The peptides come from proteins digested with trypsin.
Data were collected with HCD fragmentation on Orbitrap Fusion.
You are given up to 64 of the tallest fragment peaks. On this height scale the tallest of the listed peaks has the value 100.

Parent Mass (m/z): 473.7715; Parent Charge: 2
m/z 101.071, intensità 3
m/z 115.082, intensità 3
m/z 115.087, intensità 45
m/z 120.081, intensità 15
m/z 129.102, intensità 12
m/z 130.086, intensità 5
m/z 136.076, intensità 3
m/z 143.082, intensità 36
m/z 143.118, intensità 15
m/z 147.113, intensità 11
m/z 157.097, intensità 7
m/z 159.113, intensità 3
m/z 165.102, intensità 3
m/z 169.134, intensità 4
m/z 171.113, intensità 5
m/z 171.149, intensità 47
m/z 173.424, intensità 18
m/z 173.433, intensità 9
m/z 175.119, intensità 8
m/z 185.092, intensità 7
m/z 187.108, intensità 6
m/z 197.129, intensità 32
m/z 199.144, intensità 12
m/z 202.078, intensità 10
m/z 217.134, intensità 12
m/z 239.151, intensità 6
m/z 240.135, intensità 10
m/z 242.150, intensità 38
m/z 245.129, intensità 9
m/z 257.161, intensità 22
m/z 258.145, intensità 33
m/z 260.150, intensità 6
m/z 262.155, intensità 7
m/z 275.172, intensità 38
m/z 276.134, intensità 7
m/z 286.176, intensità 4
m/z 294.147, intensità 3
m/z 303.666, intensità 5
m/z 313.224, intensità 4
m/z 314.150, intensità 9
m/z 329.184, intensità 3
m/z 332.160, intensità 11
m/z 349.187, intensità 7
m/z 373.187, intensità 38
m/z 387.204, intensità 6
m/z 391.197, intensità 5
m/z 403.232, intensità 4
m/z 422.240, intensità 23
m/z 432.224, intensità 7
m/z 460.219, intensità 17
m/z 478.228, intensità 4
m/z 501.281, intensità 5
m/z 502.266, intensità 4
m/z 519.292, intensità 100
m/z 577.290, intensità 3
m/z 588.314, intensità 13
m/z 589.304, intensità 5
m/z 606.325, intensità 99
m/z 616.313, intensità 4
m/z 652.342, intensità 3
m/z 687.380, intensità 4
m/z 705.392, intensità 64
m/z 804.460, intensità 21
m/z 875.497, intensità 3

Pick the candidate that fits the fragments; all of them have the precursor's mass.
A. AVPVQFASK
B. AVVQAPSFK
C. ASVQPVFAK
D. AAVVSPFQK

Answer: D
Compare the matched b and y ions: 3 for A, 3 for B, 3 for C and 12 for D.

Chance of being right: 99%
Annotation:
101.071 → Q immonium
115.087 → a2
120.081 → F immonium
129.102 → y1-18
130.086 → y1-17
143.082 → b2
143.118 → internal AV-28
147.113 → y1
157.097 → internal SP-28
159.113 → internal VS-28
171.113 → internal AV
171.149 → internal VV-28
185.092 → internal SP
187.108 → internal VS
199.144 → internal VV
217.134 → internal PF-28
242.150 → b3
245.129 → internal PF
257.161 → y2-18
258.145 → y2-17
260.150 → y4^2+
275.172 → y2
276.134 → internal FQ
286.176 → internal VVS
303.666 → y5^2+
314.150 → internal SPF-18
332.160 → internal SPF
373.187 → internal PFQ
422.240 → y3
460.219 → internal SPFQ
501.281 → y4-18
502.266 → y4-17
519.292 → y4
588.314 → y5-18
589.304 → y5-17
606.325 → y5
687.380 → y6-18
705.392 → y6
804.460 → y7
875.497 → y8